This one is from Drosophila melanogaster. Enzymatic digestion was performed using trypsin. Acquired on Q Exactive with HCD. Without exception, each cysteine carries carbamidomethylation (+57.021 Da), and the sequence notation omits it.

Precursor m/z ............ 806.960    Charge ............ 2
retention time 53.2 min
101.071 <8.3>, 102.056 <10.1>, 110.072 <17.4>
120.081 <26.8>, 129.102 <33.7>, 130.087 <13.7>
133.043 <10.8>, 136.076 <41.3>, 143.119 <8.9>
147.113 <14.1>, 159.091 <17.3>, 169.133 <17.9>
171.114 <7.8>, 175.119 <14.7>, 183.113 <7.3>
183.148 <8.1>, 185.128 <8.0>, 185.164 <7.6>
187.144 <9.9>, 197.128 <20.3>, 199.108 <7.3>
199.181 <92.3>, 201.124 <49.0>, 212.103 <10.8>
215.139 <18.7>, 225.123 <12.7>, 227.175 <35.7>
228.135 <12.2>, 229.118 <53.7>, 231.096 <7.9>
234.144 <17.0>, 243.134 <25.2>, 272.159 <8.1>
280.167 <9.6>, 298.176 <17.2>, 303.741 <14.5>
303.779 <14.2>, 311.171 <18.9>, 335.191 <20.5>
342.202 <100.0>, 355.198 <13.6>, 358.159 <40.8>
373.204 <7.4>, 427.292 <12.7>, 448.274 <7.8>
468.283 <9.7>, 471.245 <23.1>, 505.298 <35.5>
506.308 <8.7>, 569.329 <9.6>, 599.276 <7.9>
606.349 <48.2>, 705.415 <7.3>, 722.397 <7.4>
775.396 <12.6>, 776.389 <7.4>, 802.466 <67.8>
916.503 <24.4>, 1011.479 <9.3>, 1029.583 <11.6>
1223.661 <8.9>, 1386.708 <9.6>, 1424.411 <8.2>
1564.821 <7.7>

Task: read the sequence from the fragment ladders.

Given a precursor m/z of 806.960 and a charge of 2+, the neutral mass equals 1611.905 Da.

y-ion ladder, read starting at the C-terminus, from H2O plus a proton (19.018):
y1 147.113: +128.095 = K
y2 234.144: +87.031 = S
y3 335.191: +101.047 = T
y4 448.274: +113.083 = L/I
y5 505.298: +57.024 = G
y6 606.349: +101.051 = T
y7 705.415: +99.066 = V
y8 802.466: +97.051 = P
y9 916.503: +114.037 = N
y10 1029.583: +113.080 = L/I
Mass difference, last y ion to MH+: 583.33 = unidentified residues

From a start of one proton (1.007), the b ions read from the N-terminal end:
b2 227.175: +226.168 = a gap consistent with L/I + L/I
b3 342.202: +115.027 = D

b 342.202 plus y 1029.583 differs from the neutral mass plus two protons by 242.13 = possibly E + L/I, or K + N (order not shown)

Putting the steps together: [226.168]D[242.13]LNPVTGLTSK. This is not a full sequence. L = Leu or Ile.

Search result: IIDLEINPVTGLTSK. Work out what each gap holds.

II accounts for the 226.168 gap (calc. 226.168).
LE accounts for the 242.13 gap (calc. 242.127).
The whole peptide comes to 1611.908 Da, against 1611.905 measured.

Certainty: 99%
Ions assigned: y1 +K (147.113); y2 +S (234.144); y3 +T (335.191); y4 +L (448.274); y5 +G (505.298); y6 +T (606.349); y7 +V (705.415); y8 +P (802.466); y9 +N (916.503); y10 +I (1029.583); b2 +II (227.175); b3 +D (342.202); y1-H2O (129.102); y1-NH3 (130.087); a2 (199.181); internal TGL (272.159); internal PVT-H2O (280.167); internal PVT (298.176); internal NPV (311.171); internal PVTG (355.198); internal DLE (358.159); internal PVTGL (468.283); internal IDLE (471.245); internal PVTGLT (569.329); E immonium (102.056)